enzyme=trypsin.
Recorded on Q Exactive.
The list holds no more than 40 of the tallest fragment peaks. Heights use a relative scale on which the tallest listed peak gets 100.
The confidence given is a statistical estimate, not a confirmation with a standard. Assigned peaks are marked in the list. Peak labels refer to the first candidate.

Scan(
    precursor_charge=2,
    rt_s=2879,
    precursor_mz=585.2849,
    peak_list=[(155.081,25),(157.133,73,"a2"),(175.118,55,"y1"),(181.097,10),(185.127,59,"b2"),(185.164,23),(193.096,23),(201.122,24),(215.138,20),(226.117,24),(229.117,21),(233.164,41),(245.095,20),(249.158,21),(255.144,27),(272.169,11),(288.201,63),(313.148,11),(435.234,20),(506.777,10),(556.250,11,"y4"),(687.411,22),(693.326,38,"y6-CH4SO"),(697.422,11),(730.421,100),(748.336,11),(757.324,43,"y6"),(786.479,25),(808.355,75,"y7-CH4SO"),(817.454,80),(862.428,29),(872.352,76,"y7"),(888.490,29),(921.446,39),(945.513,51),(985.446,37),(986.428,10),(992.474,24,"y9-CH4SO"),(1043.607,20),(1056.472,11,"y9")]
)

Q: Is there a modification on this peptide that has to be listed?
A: Yes. Modification entry: oxidation on M8.

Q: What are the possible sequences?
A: LAIDSNAM[Oxidation]YR (confidence 99%)

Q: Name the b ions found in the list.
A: b2.

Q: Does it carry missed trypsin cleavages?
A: None present.

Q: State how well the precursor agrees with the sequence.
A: Calculated m/z 585.2846 implies an error of +0.5 ppm.